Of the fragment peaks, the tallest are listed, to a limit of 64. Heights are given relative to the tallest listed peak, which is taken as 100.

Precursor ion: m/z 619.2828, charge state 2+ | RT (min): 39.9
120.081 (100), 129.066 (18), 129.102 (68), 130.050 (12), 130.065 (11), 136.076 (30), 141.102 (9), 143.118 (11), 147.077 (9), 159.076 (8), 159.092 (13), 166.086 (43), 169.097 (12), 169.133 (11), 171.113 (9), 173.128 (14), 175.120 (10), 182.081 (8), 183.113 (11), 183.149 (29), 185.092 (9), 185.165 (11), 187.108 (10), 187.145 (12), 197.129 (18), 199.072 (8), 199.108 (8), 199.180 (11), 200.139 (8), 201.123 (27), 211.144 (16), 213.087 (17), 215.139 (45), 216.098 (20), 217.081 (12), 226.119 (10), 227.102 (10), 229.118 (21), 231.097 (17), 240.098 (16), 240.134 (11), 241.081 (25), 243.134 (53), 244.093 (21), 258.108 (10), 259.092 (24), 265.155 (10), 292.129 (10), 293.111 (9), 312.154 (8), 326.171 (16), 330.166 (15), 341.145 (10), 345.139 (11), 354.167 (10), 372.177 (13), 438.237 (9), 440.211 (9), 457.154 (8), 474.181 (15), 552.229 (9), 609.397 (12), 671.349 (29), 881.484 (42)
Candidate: TNEELEEQVF
Estimated confidence: medium, 70%
Matched peaks:
| m/z | ion |
|---|---|
| 120.081 | immonium F |
| 166.086 | y1 |
| 199.072 | b2-NH3 |
| 216.098 | b2 |
| 265.155 | y2 |
| 345.139 | b3 |
| 457.154 | b4-NH3 |
| 474.181 | b4 |

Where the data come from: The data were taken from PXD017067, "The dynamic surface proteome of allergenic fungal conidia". Proteolytic enzyme: trypsin. Run on Q Exactive.